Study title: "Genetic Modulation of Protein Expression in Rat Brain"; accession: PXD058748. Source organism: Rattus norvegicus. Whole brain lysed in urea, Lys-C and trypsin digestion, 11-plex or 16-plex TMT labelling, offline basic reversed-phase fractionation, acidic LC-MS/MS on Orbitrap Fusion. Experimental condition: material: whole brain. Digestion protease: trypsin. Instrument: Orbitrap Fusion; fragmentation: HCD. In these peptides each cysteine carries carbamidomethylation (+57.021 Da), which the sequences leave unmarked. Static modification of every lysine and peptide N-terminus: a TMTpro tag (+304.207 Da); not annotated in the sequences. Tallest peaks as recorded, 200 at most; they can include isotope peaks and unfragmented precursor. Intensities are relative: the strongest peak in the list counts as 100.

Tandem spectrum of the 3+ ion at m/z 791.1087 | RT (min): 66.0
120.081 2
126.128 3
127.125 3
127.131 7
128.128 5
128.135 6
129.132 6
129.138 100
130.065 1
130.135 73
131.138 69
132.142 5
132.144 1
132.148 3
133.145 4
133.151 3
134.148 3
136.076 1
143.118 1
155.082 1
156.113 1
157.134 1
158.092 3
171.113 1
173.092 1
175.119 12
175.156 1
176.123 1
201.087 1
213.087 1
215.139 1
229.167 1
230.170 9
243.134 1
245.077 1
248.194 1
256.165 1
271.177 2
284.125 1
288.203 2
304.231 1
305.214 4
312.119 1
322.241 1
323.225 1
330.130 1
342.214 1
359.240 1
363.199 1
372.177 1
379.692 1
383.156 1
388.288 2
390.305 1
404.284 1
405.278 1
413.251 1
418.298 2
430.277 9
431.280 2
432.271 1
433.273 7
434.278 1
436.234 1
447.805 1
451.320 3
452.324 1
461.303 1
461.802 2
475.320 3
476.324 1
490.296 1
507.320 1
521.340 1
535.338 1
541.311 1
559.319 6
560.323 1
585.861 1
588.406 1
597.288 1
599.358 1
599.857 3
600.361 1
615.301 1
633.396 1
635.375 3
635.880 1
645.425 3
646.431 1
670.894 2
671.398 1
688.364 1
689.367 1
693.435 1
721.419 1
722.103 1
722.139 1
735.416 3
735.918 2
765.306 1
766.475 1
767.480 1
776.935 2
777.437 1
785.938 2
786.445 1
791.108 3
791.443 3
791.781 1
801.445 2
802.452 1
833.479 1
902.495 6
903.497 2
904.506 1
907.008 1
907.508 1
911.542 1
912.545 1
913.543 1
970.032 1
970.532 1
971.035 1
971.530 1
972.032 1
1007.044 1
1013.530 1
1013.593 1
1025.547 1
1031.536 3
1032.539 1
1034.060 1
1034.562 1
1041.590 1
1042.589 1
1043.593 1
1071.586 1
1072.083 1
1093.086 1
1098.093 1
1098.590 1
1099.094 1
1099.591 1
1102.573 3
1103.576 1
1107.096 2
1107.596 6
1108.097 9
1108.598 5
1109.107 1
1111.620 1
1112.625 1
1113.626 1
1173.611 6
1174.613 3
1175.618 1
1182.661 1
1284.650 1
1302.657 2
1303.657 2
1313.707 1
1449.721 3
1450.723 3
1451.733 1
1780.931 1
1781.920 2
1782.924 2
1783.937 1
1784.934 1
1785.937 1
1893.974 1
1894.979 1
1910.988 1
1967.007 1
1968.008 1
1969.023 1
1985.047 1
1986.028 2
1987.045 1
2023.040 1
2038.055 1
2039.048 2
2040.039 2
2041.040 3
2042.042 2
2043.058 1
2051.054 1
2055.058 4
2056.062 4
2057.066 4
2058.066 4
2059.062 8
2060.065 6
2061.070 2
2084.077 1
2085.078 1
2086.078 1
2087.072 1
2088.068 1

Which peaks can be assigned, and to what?
175.12 (y1 +R), 288.20 (y2 +L), 359.24 (y3 +A), 430.28 (y4 +A), 559.32 (y5 +E), 688.36 (y6 +E), 801.45 (y7 +L), 902.50 (y8 +T), 1031.54 (y9 +E), 1102.57 (y10 +A), 1173.61 (y11 +A), 1302.66 (y12 +E), 1449.72 (y13 +F), 970.03 (y15^2 +GK), 433.27 (b1 +Q), 490.30 (b2 +G), 461.80 (b3^2 +K), 535.34 (b4^2 +F), 599.86 (b5^2 +E), 635.38 (b6^2 +A), 670.89 (b7^2 +A), 735.42 (b8^2 +E), 785.94 (b9^2 +T), 907.01 (b11^2 +LE), 1007.04 (b13^2 +EA), 1099.09 (b15^2 +AL), 158.09 (y1-NH3), 271.18 (y2-NH3), 342.21 (y3-NH3), 413.25 (y4-NH3), 541.31 (y5-H2O), 1013.53 (y9-H2O), 1284.65 (y12-H2O), 776.94 (b9-H2O^2), 833.48 (b10-H2O^2), 405.28 (a1), 791.11 (prec^3), 173.09 (int. EA-CO), 201.09 (int. EA), 215.14 (int. TL), 243.13 (int. LE), 256.17 (int. AAL), 312.12 (int. EEA-H2O), 330.13 (int. EEA), 372.18 (int. LEE), 120.08 (imm. F), 305.21 (intact tag), 126.13 (reporter ion), 127.13 (reporter ion), 127.13 (reporter ion), 128.13 (reporter ion), 128.14 (reporter ion), 129.13 (reporter ion), 129.14 (reporter ion), 130.14 (reporter ion), 131.14 (reporter ion), 132.14 (reporter ion), 132.14 (reporter ion), 132.15 (reporter ion), 133.15 (reporter ion), 133.15 (reporter ion), 134.15 (reporter ion), 176.12 (y1+i), 431.28 (y4+i), 434.28 (b1+i), 560.32 (y5+i), 600.36 (b5^2+i), 635.88 (b6^2+i), 671.40 (b7^2+i), 689.37 (y6+i), 735.92 (b8^2+i), 777.44 (b9-H2O^2+i), 786.45 (b9^2+i), 791.44 (prec^3+i), 791.78 (prec^3+2i), 802.45 (y7+i), 903.50 (y8+i), 904.51 (y8+2i), 907.51 (b11^2+i), 970.53 (y15^2+i), 971.04 (y15^2+2i), 971.53 (y15^2+3i), 1032.54 (y9+i), 1099.59 (b15^2+i), 1103.58 (y10+i), 1174.61 (y11+i), 1175.62 (y11+2i), 1303.66 (y12+i), 1450.72 (y13+i), 1451.73 (y13+2i)

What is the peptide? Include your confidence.
#1 QGKFEAAETLEEAALR, 0.99

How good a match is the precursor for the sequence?
Error +0.1 ppm vs. calculated m/z 791.1086.

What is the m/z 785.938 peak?
What appears at m/z 785.938 is b9^2, namely the first 9 residues (QGKFEAAET), charge 2+.

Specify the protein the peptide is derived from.
Kinesin light chain 1 (Klc1, P37285), residues 477 to 492; the same sequence is also encoded elsewhere (other genes: 1).